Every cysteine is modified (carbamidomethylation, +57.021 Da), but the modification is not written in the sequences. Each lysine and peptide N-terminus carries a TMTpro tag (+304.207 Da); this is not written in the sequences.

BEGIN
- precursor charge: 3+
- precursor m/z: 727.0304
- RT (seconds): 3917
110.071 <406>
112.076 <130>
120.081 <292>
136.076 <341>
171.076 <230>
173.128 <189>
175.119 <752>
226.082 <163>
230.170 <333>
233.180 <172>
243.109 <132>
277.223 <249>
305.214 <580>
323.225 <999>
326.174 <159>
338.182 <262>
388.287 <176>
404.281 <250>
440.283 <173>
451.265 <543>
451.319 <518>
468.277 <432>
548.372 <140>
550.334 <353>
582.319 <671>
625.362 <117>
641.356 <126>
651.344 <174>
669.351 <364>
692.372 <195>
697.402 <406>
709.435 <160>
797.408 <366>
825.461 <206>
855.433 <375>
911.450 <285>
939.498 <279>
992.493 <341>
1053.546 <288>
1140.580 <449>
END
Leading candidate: YNSQNQSNNQFVLYR
ID confidence: 99%
Lower-ranked matches: n/a
Modified residues: only the fixed ones | Explained intensity: 58% | Bonds covered: 14 of 14 | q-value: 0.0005 | Residues the ladder does not order: none
Fragment ions: 175.12 = y1+, 338.18 = y2+, 451.27 = y3+, 550.33 = y4+, 697.40 = y5+, 825.46 = y6+, 939.50 = y7+, 1053.55 = y8+, 1140.58 = y9+, 468.28 = b1+, 582.32 = b2+, 669.35 = b3+, 797.41 = b4+, 911.45 = b5+, 651.34 = b3-H2O+, 440.28 = a1+, 641.36 = a3+, 243.11 = int QN, 120.08 = immonium F, 136.08 = immonium Y, 305.21 = intact tag

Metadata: Sampled organism(s): Homo sapiens. Digestion protease: trypsin. These are HCD spectra acquired on Orbitrap Exploris 480.